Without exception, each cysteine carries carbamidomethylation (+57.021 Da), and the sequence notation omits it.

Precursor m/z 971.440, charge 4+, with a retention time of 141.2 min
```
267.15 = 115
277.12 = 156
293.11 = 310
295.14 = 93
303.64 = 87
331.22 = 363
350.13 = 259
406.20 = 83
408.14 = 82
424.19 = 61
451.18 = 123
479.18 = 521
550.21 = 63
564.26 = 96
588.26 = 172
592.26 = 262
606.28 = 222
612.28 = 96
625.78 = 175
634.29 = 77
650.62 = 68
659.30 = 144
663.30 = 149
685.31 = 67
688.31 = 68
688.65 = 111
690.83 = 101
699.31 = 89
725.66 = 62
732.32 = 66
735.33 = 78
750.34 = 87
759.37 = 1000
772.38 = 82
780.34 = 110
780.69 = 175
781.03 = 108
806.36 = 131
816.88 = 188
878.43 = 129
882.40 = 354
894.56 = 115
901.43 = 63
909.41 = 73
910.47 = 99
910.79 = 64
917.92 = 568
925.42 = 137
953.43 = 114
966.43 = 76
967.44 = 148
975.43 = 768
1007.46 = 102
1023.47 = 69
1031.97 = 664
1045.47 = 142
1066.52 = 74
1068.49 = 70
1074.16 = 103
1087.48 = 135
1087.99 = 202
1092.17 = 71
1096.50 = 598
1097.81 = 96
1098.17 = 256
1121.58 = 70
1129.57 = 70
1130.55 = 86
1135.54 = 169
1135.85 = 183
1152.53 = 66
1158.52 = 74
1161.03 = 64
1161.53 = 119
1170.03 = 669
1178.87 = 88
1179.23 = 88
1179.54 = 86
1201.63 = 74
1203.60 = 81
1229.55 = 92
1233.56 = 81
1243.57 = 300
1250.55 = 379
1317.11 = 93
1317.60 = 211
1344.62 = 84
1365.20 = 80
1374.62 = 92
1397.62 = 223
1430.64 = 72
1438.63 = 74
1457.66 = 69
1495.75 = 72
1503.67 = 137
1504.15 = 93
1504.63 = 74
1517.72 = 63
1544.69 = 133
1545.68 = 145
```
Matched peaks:
int FF-CO 267.15
int FE 277.12
int YE 293.11
int FF 295.14
y4++ 303.64
y2 331.22
b3 350.13
int YEI 406.20
int DYE 408.14
int FFE 424.19
a4 451.18
b4 479.18
a5 564.26
y4-H2O 588.26
b5 592.26
y4 606.28
y15+++ 612.28
b11++ 625.78
y10++ 634.29
y16+++ 650.62
b6 663.30
y17+++ 688.31
y17+++ iso1 688.65
y11++ 690.83
b12++ 699.31
b7-H2O 732.32
b7 750.34
y12++ 759.37
y13++ 816.88
b8 878.43
y14++ 882.40
y15-NH3++ 909.41
y15++ 917.92
y16-H2O++ 966.43
b16++ 967.44
y16++ 975.43
b9 1007.46
y17-NH3++ 1023.47
y17++ 1031.97
y18-H2O++ 1087.48
y18-H2O++ iso1 1087.99
y18++ 1096.50
b10 1135.54
y19-H2O++ 1161.03
y19-NH3++ 1161.53
y19++ 1170.03
y20++ 1243.57
b11 1250.55
y22++ 1374.62
b12 1397.62
y23++ 1438.63
y12 1517.72
b13 1544.69
b13 iso1 1545.68
Plausible peptides:
  ADYEIASKEQDFFFELDAMDHLQSFIADCDRR	0.99
PTMs: only the fixed ones
Intensity explained: 72%
Backbone bonds with an ion: 22 of 31
Observed mass: 3881.731 Da
Residues whose order the peaks leave open: A1-Y3, Q23-D28, C29-D30

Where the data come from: Species in the dataset: Homo sapiens and Mus musculus. Protein cleavage by trypsin. Acquisition was done on Q Exactive.